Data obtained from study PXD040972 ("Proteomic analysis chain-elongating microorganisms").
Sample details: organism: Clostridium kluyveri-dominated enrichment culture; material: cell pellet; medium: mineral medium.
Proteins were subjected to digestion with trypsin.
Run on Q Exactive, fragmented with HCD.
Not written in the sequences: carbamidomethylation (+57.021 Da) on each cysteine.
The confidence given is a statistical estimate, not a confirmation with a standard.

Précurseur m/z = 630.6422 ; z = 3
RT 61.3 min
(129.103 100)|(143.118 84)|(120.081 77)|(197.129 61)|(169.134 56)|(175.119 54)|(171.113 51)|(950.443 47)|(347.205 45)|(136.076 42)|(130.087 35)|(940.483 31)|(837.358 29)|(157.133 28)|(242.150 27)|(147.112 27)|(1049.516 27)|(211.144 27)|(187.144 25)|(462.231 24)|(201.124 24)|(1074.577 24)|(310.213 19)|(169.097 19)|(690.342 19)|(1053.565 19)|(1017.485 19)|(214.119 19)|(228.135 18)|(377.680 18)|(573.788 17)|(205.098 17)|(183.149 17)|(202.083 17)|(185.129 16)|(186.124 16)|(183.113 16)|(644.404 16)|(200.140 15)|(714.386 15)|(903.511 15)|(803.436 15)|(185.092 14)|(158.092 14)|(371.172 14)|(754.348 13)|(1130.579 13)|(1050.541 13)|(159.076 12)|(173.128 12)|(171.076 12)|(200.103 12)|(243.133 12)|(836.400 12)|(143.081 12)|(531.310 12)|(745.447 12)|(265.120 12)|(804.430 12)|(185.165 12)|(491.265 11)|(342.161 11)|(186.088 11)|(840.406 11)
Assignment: AVAAGSGCYIHIVEN(deam)TAR (0.99)
Modified residues: deamidation on N15
Monoisotopic mass: 1888.9101 Da
Bond coverage: 8 of 17
Assigned peaks: 136.076 is Y immonium, 143.118 is a2, 158.092 is y1-NH3, 171.113 is b2, 175.119 is y1, 200.103 is AAG internal, 202.083 is GSG internal, 242.150 is b3, 347.205 is y3, 462.231 is y4, 690.342 is y6, 837.358 is b9, 940.483 is y8, 950.443 is b10, 1053.565 is y9